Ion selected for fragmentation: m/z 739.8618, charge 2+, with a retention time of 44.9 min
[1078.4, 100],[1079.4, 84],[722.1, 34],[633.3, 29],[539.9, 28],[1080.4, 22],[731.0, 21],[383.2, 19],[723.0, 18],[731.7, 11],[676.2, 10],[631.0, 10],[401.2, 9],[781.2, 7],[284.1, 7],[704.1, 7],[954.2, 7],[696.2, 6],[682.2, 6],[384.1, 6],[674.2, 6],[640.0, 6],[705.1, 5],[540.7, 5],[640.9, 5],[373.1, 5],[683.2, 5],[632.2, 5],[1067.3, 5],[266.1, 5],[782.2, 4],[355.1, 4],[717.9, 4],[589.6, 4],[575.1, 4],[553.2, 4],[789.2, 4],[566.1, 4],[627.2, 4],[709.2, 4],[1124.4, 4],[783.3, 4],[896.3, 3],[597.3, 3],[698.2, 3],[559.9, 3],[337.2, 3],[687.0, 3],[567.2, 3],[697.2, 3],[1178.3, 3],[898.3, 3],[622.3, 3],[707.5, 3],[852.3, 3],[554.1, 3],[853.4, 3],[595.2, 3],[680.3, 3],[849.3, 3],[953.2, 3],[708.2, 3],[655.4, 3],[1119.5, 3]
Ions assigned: 553.2 (y4) | 682.2 (y5) | 781.2 (y6) | 852.3 (y7) | 1078.4 (y9) | 539.9 (y9^2) | 401.2 (b4) | 627.2 (b6) | 698.2 (b7) | 631.0 (y11-H2O^2) | 284.1 (b3-H2O) | 383.2 (b4-H2O) | 680.3 (b7-H2O) | 731.0 (precursor-H2O^2) | 384.1 (b4-H2O iso1) | 1079.4 (y9 iso1)
ID: ISTVPEAVEM(diox)QSR, probability 90%
Modifications: dioxidation on M10
Elemental formula: C60H103N17O24S
Error: +0.5 ppm
Matched intensity: 52%
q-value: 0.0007
Protein: 2-oxoglutarate dehydrogenase E1 component (sucA, P0AFG5)
Observed mass: 1477.709 Da
Residues the ladder does not order: I1-V4, P5-E6, M10-R13

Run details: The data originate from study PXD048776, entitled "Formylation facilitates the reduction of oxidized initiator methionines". Sampled organism(s): Escherichia coli. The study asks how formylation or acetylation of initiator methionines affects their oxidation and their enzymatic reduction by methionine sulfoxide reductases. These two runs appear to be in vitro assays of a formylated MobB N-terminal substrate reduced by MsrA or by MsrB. Experimental condition: method: C18 nanoLC, Orbitrap Fusion Lumos, positive mode, DDA CID. The proteins were cleaved with trypsin. The fragmentation method was CID. MS2 resolution: low (0.5 m/z tolerance).